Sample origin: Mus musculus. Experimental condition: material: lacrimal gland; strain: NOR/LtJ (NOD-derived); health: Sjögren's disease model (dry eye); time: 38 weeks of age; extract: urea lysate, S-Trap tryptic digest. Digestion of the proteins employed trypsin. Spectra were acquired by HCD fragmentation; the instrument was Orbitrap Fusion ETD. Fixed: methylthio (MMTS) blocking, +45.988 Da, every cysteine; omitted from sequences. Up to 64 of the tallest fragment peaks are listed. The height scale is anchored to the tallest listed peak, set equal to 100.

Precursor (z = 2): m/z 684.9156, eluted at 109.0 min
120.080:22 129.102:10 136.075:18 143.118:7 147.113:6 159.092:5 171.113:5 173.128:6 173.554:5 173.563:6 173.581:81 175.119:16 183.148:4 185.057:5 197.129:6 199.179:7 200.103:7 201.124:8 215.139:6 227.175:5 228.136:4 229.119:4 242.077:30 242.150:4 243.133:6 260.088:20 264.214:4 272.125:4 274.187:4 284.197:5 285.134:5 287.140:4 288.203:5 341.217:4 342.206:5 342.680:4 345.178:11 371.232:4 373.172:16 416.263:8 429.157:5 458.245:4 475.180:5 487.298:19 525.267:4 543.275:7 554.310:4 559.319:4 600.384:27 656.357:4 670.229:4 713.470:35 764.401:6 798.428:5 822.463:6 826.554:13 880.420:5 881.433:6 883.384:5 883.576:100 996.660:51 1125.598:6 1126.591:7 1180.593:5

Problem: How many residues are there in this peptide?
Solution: 13 residues long.

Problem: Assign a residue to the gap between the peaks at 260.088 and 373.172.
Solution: The residue matching the gap of 113.084 is leucine or isoleucine (L/I), residue mass 113.084.

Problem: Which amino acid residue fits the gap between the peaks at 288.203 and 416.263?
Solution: Here the gap is 128.060, a match for glutamine (Q) with its residue mass of 128.059.

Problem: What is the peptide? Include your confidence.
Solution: DSGLLGLLLAQLR (0.99)

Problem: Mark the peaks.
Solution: [(143.118, "int(GL-CO)"), (171.113, "int(GL)"), (175.119, "y1"), (185.057, "b2-H2O"), (199.179, "int(LL-CO)"), (200.103, "int(AQ)"), (227.175, "int(LL)"), (242.077, "b3-H2O"), (242.150, "int(QL)"), (260.088, "b3"), (284.197, "int(GLL)"), (288.203, "y2"), (341.217, "int(GLLG)"), (345.178, "a4"), (371.232, "int(SGLL)"), (373.172, "b4"), (416.263, "y3"), (487.298, "y4"), (525.267, "b6-H2O"), (543.275, "b6"), (600.384, "y5"), (656.357, "b7"), (713.470, "y6"), (826.554, "y7"), (883.576, "y8"), (996.660, "y9")]